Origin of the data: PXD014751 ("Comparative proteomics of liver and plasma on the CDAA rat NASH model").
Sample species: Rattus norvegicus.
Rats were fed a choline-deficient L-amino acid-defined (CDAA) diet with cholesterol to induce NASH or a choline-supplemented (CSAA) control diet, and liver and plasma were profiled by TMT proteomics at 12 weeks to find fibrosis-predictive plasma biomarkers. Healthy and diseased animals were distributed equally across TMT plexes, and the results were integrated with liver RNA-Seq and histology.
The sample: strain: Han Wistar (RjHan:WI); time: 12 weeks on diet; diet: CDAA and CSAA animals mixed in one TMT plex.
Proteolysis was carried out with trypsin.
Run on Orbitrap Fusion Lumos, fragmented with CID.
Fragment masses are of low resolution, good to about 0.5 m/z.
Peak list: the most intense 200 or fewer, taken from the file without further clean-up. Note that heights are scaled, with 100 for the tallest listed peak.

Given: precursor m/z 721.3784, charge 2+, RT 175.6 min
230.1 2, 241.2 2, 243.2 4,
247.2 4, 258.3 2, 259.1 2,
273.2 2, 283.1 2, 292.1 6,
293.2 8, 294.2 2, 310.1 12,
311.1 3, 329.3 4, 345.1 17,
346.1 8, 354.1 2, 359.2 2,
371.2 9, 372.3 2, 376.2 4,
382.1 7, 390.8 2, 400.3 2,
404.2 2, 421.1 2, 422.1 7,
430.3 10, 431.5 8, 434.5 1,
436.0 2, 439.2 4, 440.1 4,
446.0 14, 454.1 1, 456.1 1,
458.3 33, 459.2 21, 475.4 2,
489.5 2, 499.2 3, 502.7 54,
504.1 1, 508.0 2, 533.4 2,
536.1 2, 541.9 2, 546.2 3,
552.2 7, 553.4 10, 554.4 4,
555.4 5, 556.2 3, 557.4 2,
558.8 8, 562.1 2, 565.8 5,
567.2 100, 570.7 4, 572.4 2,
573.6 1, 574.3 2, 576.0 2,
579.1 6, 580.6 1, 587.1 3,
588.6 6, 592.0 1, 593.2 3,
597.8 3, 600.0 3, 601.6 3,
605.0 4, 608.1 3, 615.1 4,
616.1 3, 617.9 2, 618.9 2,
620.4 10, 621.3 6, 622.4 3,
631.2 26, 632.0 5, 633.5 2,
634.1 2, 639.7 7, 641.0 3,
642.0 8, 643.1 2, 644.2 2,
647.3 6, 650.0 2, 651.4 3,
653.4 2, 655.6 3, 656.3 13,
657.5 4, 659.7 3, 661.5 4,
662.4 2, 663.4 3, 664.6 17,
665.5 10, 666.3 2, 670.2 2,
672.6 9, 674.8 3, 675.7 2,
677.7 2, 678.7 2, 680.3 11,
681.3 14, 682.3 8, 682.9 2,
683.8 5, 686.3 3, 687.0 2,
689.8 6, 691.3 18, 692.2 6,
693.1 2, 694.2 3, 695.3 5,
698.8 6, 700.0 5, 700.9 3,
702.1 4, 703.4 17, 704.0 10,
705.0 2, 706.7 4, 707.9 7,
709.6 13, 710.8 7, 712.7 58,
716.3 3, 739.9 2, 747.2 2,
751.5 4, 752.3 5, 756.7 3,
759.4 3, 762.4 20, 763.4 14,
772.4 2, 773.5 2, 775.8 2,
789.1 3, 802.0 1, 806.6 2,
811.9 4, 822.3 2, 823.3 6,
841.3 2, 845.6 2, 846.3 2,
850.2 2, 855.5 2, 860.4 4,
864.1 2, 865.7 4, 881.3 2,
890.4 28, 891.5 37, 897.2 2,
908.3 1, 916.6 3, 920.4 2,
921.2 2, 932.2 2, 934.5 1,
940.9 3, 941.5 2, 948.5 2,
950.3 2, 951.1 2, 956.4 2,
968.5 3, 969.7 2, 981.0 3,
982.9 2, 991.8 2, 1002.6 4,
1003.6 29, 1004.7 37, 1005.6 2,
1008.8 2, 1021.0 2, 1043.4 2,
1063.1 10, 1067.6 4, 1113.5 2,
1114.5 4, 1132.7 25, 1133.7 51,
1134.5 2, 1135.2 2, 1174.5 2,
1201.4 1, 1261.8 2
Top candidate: [TMT6plex]-VAGYAAQLEQY [very high]
Formula: C63[13C]4H101N14[15N]O20 | Precursor mass error: -2.0 ppm | Source protein: Alpha-soluble NSF attachment protein (Napa, P54921) | Protein's organism: Rattus norvegicus | Precursor neutral mass: 1440.742 Da | Cleavage: one end was not made by the enzyme | Order not shown by the fragments: A2-Y4, Q10-Y11
Fragment assignments:
- y2-H2O, 292.1
- y2-NH3, 293.2
- y2, 310.1
- b1, 329.3
- y3-NH3, 422.1
- y4, 552.2
- b4, 620.4
- y5, 680.3
- b5, 691.3
- b5 isotope, 692.2
- precursor-H2O++, 712.7
- b6, 762.4
- b7, 890.4
- b8, 1003.6
- y10, 1113.5
- b9, 1132.7